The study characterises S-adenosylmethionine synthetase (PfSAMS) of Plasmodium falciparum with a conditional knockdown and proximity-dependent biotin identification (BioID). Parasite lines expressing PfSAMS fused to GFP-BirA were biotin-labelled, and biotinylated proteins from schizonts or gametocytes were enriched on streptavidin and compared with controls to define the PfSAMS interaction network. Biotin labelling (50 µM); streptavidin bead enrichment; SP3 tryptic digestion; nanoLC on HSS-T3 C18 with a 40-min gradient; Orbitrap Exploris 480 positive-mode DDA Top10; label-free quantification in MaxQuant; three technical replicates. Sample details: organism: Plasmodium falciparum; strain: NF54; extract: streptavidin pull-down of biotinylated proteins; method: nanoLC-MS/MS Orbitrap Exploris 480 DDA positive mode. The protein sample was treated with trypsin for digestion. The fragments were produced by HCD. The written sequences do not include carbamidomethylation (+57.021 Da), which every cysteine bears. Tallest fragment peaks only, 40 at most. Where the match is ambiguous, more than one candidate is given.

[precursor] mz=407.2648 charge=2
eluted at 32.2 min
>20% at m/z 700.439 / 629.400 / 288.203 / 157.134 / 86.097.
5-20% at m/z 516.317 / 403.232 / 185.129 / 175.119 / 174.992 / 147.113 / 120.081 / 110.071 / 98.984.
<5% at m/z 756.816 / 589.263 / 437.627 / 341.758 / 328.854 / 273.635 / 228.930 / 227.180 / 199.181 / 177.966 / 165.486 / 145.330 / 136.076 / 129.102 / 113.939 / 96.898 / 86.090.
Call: IAILDIR [0.99]
PTMs: none; Theoretical neutral mass: 812.5120 Da; Precursor error: +3.8 ppm; Matched intensity: 77%; Cleavages seen: 6 of 6; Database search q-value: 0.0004
Explained peaks: 86.097 -> L/I immonium | 157.134 -> a2 | 175.119 -> y1 | 185.129 -> b2 | 288.203 -> y2 | 403.232 -> y3 | 516.317 -> y4 | 629.400 -> y5 | 700.439 -> y6